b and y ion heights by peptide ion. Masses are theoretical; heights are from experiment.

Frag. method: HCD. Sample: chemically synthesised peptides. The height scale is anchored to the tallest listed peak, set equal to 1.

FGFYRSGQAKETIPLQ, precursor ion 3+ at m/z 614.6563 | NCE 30
147.076; 1.00 <y(1)>
743.378; 0.58 <b(13)(2+)>
357.213; 0.38 <y(3)>
848.446; 0.30 <b(15)(2+)>
686.836; 0.26 <b(12)(2+)>
791.904; 0.23 <b(14)(2+)>
636.312; 0.18 <b(11)(2+)>
1014.479; 0.18 <b(9)>
205.097; 0.15 <b(2)>
260.160; 0.11 <y(2)>
943.442; 0.11 <b(8)>
671.330; 0.10 <b(5)>
352.166; 0.07 <b(3)>
571.791; 0.06 <b(10)(2+)>
758.362; 0.05 <b(6)>
1142.574; 0.04 <b(10)>
847.947; 0.04 <y(15)(2+)>
1271.617; 0.04 <b(11)>
745.902; 0.02 <y(13)(2+)>
819.436; 0.02 <y(14)(2+)>
507.743; 0.01 <b(9)(2+)>
1485.749; 0.01 <b(13)>
515.229; 0.01 <b(4)>

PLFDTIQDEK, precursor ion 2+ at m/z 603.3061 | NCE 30
995.468; 1.00 <y(8)>
211.144; 0.61 <b(2)>
848.400; 0.31 <y(7)>
1108.552; 0.28 <y(9)>
733.373; 0.20 <y(6)>
276.155; 0.16 <y(2)>
519.241; 0.13 <y(4)>
473.239; 0.12 <b(4)>
391.182; 0.09 <y(3)>
632.325; 0.08 <y(5)>
358.213; 0.08 <b(3)>
147.113; 0.07 <y(1)>
930.457; 0.07 <b(8)>
574.287; 0.05 <b(5)>
687.371; 0.03 <b(6)>
815.430; 0.02 <b(7)>
554.780; 0.01 <y(9)(2+)>
1059.499; 0.01 <b(9)>
498.238; 0.01 <y(8)(2+)>

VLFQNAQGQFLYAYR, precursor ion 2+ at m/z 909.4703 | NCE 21
409.219; 1.00 <y(3)>
803.394; 0.92 <y(13)(2+)>
572.283; 0.85 <y(4)>
1017.515; 0.83 <y(8)>
1145.574; 0.59 <y(9)>
338.182; 0.52 <y(2)>
832.435; 0.39 <y(6)>
1330.654; 0.38 <y(11)>
729.860; 0.35 <y(12)(2+)>
1216.611; 0.35 <y(10)>
175.119; 0.34 <y(1)>
685.367; 0.32 <y(5)>
673.367; 0.32 <b(6)>
213.160; 0.31 <b(2)>
801.425; 0.26 <b(7)>
573.291; 0.23 <y(9)(2+)>
602.330; 0.23 <b(5)>
488.287; 0.22 <b(4)>
1246.658; 0.16 <b(11)>
360.228; 0.16 <b(3)>
986.505; 0.14 <b(9)>
960.494; 0.13 <y(7)>
1409.721; 0.12 <b(12)>
1133.574; 0.11 <b(10)>
1458.712; 0.10 <y(12)>
859.936; 0.07 <y(14)(2+)>
1480.758; 0.07 <b(13)>
858.447; 0.06 <b(8)>
1605.781; 0.06 <y(13)>
1643.822; 0.04 <b(14)>
509.261; 0.03 <y(8)(2+)>
665.831; 0.02 <y(11)(2+)>
608.809; 0.01 <y(10)(2+)>

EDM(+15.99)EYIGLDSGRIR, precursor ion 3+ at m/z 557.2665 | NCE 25
437.249; 1.00 <y(8)(2+)>
493.791; 0.72 <y(9)(2+)>
575.322; 0.65 <y(10)(2+)>
639.844; 0.46 <y(11)(2+)>
713.361; 0.12 <y(12)(2+)>
294.682; 0.09 <y(5)(2+)>
352.196; 0.06 <y(6)(2+)>
408.738; 0.04 <y(7)(2+)>
770.875; 0.03 <y(13)(2+)>
392.112; 0.03 <b(3)>
245.077; 0.02 <b(2)>
175.119; 0.01 <y(1)>
588.358; 0.01 <y(5)>
521.155; 0.01 <b(4)>
684.218; 0.01 <b(5)>
251.166; 0.01 <y(4)(2+)>
288.203; 0.01 <y(2)>

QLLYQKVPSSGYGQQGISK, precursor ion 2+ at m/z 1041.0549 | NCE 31
1208.591; 1.00 <y(12)>
873.519; 0.29 <b(7)>
355.234; 0.22 <b(3)>
1307.659; 0.20 <y(13)>
242.150; 0.16 <b(2)>
234.145; 0.09 <y(2)>
404.250; 0.08 <y(4)>
717.389; 0.08 <y(7)>
1435.754; 0.08 <y(14)>
518.297; 0.08 <b(4)>
1024.506; 0.07 <y(10)>
646.356; 0.07 <b(5)>
532.309; 0.06 <y(5)>
937.474; 0.06 <y(9)>
774.451; 0.06 <b(6)>
920.484; 0.04 <y(17)(2+)>
1111.538; 0.04 <y(11)>
718.381; 0.03 <y(14)(2+)>
863.942; 0.03 <y(16)(2+)>
1563.812; 0.03 <y(15)>
880.452; 0.03 <y(8)>
660.367; 0.02 <y(6)>
347.229; 0.02 <y(3)>
147.113; 0.02 <y(1)>
1726.876; 0.01 <y(16)>
867.944; 0.01 <b(16)(2+)>
782.410; 0.01 <y(15)(2+)>
601.332; 0.01 <b(11)(2+)>
977.026; 0.01 <y(18)(2+)>
970.572; 0.01 <b(8)>
604.799; 0.01 <y(12)(2+)>
1364.721; 0.01 <b(12)>
924.486; 0.01 <b(17)(2+)>
1144.636; 0.01 <b(10)>

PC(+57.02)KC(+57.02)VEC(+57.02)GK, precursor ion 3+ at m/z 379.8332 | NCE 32
364.165; 1.00 <y(3)>
493.208; 0.68 <y(4)>
752.307; 0.64 <y(6)>
147.113; 0.62 <y(1)>
204.134; 0.58 <y(2)>
592.276; 0.47 <y(5)>
258.091; 0.41 <b(2)>
520.720; 0.28 <y(8)(2+)>
546.216; 0.21 <b(4)>
440.704; 0.16 <y(7)(2+)>

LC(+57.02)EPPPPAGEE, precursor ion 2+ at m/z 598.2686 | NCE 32
599.267; 1.00 <y(6)>
597.270; 0.64 <b(5)>
148.060; 0.60 <y(1)>
502.214; 0.49 <y(5)>
274.122; 0.42 <b(2)>
696.320; 0.41 <y(7)>
694.323; 0.39 <b(6)>
793.373; 0.35 <y(8)>
500.217; 0.23 <b(4)>
919.434; 0.19 <b(9)>
862.413; 0.16 <b(8)>
403.165; 0.15 <b(3)>
334.124; 0.11 <y(3)>
277.103; 0.07 <y(2)>
405.162; 0.06 <y(4)>
1048.477; 0.05 <b(10)>
791.376; 0.04 <b(7)>
922.415; 0.01 <y(9)>

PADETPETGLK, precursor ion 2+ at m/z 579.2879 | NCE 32
989.479; 1.00 <y(9)>
644.361; 0.87 <y(6)>
1060.516; 0.80 <y(10)>
169.097; 0.63 <b(2)>
284.124; 0.41 <b(3)>
745.409; 0.36 <y(7)>
418.266; 0.26 <y(4)>
413.167; 0.23 <b(4)>
874.452; 0.23 <y(8)>
147.113; 0.21 <y(1)>
514.214; 0.15 <b(5)>
317.218; 0.10 <y(3)>
260.197; 0.04 <y(2)>
1011.463; 0.04 <b(10)>

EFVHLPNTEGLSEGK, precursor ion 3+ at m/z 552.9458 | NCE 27
590.314; 1.00 <y(6)>
420.209; 0.35 <y(4)>
719.357; 0.20 <y(7)>
516.254; 0.19 <y(10)(2+)>
204.134; 0.17 <y(2)>
820.405; 0.14 <y(8)>
533.293; 0.11 <y(5)>
626.330; 0.10 <b(5)>
333.177; 0.06 <y(3)>
410.706; 0.06 <y(8)(2+)>
837.425; 0.05 <b(7)>
690.859; 0.04 <y(13)(2+)>
469.740; 0.04 <b(8)(2+)>
513.246; 0.04 <b(4)>
277.118; 0.03 <b(2)>
938.473; 0.03 <b(8)>
1031.500; 0.03 <y(10)>
147.113; 0.03 <y(1)>
267.150; 0.02 <y(5)(2+)>
641.325; 0.02 <y(12)(2+)>
934.448; 0.02 <y(9)>
419.216; 0.02 <b(7)(2+)>
1124.537; 0.01 <b(10)>
295.661; 0.01 <y(6)(2+)>
572.796; 0.01 <y(11)(2+)>
360.182; 0.01 <y(7)(2+)>
764.394; 0.01 <y(14)(2+)>
723.382; 0.01 <b(6)>
1144.584; 0.01 <y(11)>
562.772; 0.01 <b(10)(2+)>
376.187; 0.01 <b(3)>
1067.516; 0.01 <b(9)>
362.195; 0.01 <b(6)(2+)>
467.727; 0.01 <y(9)(2+)>
210.608; 0.01 <y(4)(2+)>

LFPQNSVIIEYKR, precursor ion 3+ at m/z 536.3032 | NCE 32
673.875; 1.00 <y(11)(2+)>
708.404; 0.60 <y(5)>
1121.631; 0.57 <y(9)>
595.320; 0.49 <y(4)>
821.488; 0.45 <y(6)>
466.277; 0.22 <y(3)>
261.160; 0.20 <b(2)>
1007.588; 0.17 <y(8)>
625.349; 0.16 <y(10)(2+)>
920.556; 0.14 <y(7)>
175.119; 0.13 <y(1)>
561.319; 0.13 <y(9)(2+)>
354.706; 0.09 <y(5)(2+)>
411.248; 0.08 <y(6)(2+)>
1249.690; 0.07 <y(10)>
303.214; 0.05 <y(2)>
233.642; 0.03 <y(3)(2+)>
504.298; 0.02 <y(8)(2+)>
460.782; 0.02 <y(7)(2+)>
298.164; 0.02 <y(4)(2+)>

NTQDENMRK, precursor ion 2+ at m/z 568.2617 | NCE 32
792.367; 1.00 <y(6)>
920.425; 0.63 <y(7)>
511.240; 0.56 <y(8)(2+)>
677.340; 0.39 <y(5)>
147.113; 0.36 <y(1)>
216.098; 0.25 <b(2)>
548.297; 0.22 <y(4)>
460.716; 0.19 <y(7)(2+)>
344.156; 0.13 <b(3)>
303.214; 0.08 <y(2)>
434.254; 0.07 <y(3)>
495.209; 0.06 <b(8)(2+)>
459.183; 0.05 <b(4)>

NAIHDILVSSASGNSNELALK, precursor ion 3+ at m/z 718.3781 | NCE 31
777.425; 1.00 <b(7)>
1032.532; 0.72 <y(10)>
945.500; 0.53 <y(9)>
664.341; 0.43 <b(6)>
876.494; 0.41 <b(8)>
774.436; 0.24 <y(7)>
438.751; 0.19 <b(8)(2+)>
331.234; 0.19 <y(3)>
147.113; 0.18 <y(1)>
551.257; 0.18 <b(5)>
1103.569; 0.17 <y(11)>
444.318; 0.17 <y(4)>
888.479; 0.16 <y(8)>
473.254; 0.13 <y(9)(2+)>
260.197; 0.13 <y(2)>
516.770; 0.11 <y(10)(2+)>
389.216; 0.10 <b(7)(2+)>
1277.633; 0.10 <y(13)>
436.230; 0.09 <b(4)>
963.526; 0.07 <b(9)>
186.087; 0.07 <b(2)>
687.404; 0.06 <y(6)>
299.171; 0.06 <b(3)>

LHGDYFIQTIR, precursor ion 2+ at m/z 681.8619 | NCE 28
1112.573; 1.00 <y(9)>
625.320; 0.96 <y(10)(2+)>
251.150; 0.81 <b(2)>
940.525; 0.16 <y(7)>
1055.552; 0.11 <y(8)>
777.462; 0.10 <y(6)>
308.172; 0.08 <b(3)>
630.393; 0.07 <y(5)>
517.309; 0.06 <y(4)>
423.199; 0.06 <b(4)>
175.119; 0.06 <y(1)>
586.262; 0.04 <b(5)>
733.330; 0.04 <b(6)>
389.251; 0.04 <y(3)>
846.414; 0.02 <b(7)>
288.203; 0.02 <y(2)>
974.473; 0.01 <b(8)>
1249.632; 0.01 <y(10)>
1075.521; 0.01 <b(9)>
1188.605; 0.01 <b(10)>
538.264; 0.01 <b(9)(2+)>

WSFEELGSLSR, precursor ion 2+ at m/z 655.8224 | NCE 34
1037.526; 1.00 <y(9)>
519.289; 0.98 <y(5)>
1124.558; 0.91 <y(10)>
632.373; 0.78 <y(6)>
761.415; 0.75 <y(7)>
890.458; 0.68 <y(8)>
274.119; 0.21 <b(2)>
462.267; 0.14 <y(4)>
175.119; 0.13 <y(1)>
262.151; 0.10 <y(2)>
375.235; 0.07 <y(3)>
550.230; 0.04 <b(4)>
421.187; 0.02 <b(3)>
792.356; 0.02 <b(6)>